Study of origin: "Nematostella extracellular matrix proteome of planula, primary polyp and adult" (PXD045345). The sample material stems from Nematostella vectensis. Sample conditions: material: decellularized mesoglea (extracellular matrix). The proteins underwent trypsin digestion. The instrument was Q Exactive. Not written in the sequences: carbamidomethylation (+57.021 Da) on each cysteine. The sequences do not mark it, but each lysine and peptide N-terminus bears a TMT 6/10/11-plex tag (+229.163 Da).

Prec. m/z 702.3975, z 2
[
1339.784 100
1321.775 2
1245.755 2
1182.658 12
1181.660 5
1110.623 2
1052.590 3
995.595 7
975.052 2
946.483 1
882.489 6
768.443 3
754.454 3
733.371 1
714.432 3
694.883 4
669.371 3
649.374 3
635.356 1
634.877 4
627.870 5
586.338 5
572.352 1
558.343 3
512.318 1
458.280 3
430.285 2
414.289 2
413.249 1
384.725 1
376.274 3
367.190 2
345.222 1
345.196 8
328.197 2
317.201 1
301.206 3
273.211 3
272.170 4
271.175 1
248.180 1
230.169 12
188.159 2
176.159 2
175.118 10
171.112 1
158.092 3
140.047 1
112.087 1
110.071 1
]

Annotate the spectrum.
cleaved tag (230.169), y1 (175.118), b1 (345.196), y9-CH4SO (995.595), b6-CH4SO (882.489), b3 (586.338), b2 (458.280), b4-CH4SO (669.371), b8-CH4SO (1052.590), a3 (558.343), y7-CH4SO (754.454), y1-NH3 (158.092), b5-CH4SO (768.443), a2 (430.285), y3-NH3 (328.197), R-NH3 immonium (112.087), b6 (946.483), a1 (317.201), b4 (733.371), y3 (345.222), y2-NH3 (271.175), y5 (572.352)

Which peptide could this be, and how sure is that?
DLQM[Oxidation]VNIGLR - 0.99